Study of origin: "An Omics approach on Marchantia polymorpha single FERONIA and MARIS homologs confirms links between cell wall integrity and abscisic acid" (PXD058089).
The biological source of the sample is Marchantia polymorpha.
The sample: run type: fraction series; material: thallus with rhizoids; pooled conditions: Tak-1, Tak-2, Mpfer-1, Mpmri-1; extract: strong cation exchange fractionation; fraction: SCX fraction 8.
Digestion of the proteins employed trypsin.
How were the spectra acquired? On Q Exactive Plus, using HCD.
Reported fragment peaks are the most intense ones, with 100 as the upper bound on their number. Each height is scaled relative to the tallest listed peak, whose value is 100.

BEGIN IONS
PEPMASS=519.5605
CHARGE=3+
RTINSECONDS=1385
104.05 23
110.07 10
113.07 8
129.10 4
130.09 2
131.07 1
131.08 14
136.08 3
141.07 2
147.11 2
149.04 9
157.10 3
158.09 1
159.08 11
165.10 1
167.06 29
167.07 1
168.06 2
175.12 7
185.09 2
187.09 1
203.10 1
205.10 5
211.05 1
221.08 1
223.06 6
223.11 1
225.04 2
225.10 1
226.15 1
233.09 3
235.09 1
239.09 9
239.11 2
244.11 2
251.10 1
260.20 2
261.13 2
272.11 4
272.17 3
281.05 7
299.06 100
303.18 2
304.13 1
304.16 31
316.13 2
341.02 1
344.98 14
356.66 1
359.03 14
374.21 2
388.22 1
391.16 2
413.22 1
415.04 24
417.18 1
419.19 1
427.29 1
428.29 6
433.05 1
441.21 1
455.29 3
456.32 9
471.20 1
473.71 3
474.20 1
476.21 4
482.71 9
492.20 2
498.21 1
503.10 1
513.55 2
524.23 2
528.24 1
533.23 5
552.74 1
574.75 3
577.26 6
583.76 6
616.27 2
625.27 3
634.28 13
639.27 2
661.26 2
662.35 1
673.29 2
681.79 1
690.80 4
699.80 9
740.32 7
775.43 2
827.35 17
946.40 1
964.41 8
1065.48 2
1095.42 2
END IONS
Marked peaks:
- 304.16: y2
- 104.05: imm(M)
- 827.35: y7
- 131.08: a2
- 634.28: y11 2+
- 159.08: b2
- 110.07: imm(H)
- 482.71: y8 2+
- 699.80: y12 2+
- 964.41: y8
- 175.12: y1
- 740.32: y6
- 583.76: y10 2+
- 577.26: y5
- 533.23: y9 2+
- 476.21: y4
- 690.80: y12-H2O 2+
- 272.11: b3-H2O
- 625.27: y11-H2O 2+
- 473.71: y8-H2O 2+
- 574.75: y10-H2O 2+
- 136.08: imm(Y)
- 141.07: b2-H2O
- 524.23: y9-H2O 2+
- 513.55: parent-H2O 3+
- 391.16: b4
- 158.09: y1-NH3
- 441.21: internal-TTTH
- 474.20: b5-H2O
- 356.66: b7-H2O 2+
- 946.40: y8-H2O
- 419.19: y3
First choice: GTMTTTHSYTGDQ(+0.98)R (very strong)
Modifications: deamidation on Q13
Chemical formula: C62H97N19O26S
Monoisotopic mass: 1555.6573 Da
Mass error: +1.5 ppm
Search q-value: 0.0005
Measured neutral mass: 1555.660 Da
Order not fixed by the main ion series: G1-T2